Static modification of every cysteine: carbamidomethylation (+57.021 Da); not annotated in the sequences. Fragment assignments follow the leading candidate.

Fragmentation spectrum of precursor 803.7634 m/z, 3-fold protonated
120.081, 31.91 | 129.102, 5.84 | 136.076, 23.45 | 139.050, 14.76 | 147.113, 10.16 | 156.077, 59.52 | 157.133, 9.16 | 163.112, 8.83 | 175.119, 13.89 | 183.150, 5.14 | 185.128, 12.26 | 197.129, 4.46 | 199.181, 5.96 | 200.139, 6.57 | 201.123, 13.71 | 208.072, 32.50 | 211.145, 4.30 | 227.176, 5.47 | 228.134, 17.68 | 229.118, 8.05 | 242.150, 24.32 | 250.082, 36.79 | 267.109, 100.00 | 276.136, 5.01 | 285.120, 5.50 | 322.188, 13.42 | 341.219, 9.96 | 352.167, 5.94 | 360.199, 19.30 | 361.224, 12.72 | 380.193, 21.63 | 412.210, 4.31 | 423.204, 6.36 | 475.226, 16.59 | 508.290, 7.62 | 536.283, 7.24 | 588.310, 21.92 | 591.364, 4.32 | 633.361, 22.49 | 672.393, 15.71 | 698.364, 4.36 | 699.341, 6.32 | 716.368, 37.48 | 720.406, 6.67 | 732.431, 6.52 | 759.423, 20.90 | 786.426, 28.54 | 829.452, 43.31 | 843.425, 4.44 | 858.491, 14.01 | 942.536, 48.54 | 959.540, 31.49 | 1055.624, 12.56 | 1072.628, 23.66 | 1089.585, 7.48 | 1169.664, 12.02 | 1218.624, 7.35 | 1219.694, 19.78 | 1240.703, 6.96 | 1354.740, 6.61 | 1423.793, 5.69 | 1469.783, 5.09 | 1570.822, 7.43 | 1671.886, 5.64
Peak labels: y1 175.119, b2-H2O 267.109, b2 285.120, ILN internal 341.219, y3 360.199, b3-H2O 380.193, y4 475.226, y5 588.310, y6-H2O 698.364, y6-NH3 699.341, y6 716.368, b6-H2O 720.406, y7 829.452, y8 942.536, y9 1055.624, y10 1169.664, y11 1240.703, y12 1354.740, y13 1469.783, y14 1570.822
Likeliest peptide: (+42.01)-NQILNLTTDNANILLQIDNAR
Confidence: 80%
Measured neutral mass: 2408.268 Da

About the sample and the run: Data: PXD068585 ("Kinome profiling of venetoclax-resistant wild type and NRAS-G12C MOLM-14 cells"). The material is from Homo sapiens. Sample conditions: strain: MOLM-14; material: cells; genotype: NRAS G12C; extract: multiplexed kinase inhibitor bead enrichment. Digestion of the proteins employed trypsin. The peptide ions were fragmented by HCD; the mass spectrometer was Q Exactive HF.